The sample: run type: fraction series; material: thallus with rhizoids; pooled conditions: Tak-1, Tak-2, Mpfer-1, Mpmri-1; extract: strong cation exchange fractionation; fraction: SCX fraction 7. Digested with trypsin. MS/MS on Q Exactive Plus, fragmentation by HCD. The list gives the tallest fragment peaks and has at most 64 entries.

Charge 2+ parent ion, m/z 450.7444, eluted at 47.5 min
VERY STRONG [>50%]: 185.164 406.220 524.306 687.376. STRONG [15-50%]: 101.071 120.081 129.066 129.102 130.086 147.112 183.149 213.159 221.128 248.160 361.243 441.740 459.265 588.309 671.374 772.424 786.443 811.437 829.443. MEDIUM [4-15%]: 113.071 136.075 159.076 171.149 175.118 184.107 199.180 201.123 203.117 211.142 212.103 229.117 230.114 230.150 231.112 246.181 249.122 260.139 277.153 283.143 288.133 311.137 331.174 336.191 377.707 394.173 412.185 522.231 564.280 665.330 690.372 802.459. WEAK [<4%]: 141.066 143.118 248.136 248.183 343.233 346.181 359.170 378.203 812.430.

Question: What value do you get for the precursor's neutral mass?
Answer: By the relation M = (m/z − 1.00728) × 2, M is 899.474 Da.

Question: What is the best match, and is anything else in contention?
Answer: AGTFYLTK (99%)

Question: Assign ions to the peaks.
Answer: 147.112: y1 +K, 248.160: y2 +T, 361.243: y3 +L, 524.306: y4 +Y, 671.374: y5 +F, 336.191: y5(2+), 772.424: y6 +T, 829.443: y7 +G, 129.066: b2 +AG, 230.114: b3 +T, 129.102: y1-H2O, 130.086: y1-NH3, 230.150: y2-H2O, 343.233: y3-H2O, 377.707: y6-H2O(2+), 378.203: y6-NH3(2+), 811.437: y7-H2O, 406.220: y7-H2O(2+), 212.103: b3-H2O, 359.170: b4-H2O, 522.231: b5-H2O, 101.071: a2, 441.740: precursor-H2O(2+), 141.066: int. GT-H2O, 159.076: int. GT, 221.128: int. TF-CO, 231.112: int. TF-H2O, 249.122: int. TF, 277.153: int. YL, 283.143: int. FY-CO, 311.137: int. FY, 394.173: int. TFY-H2O, 412.185: int. TFY, 120.081: imm F, 136.075: imm Y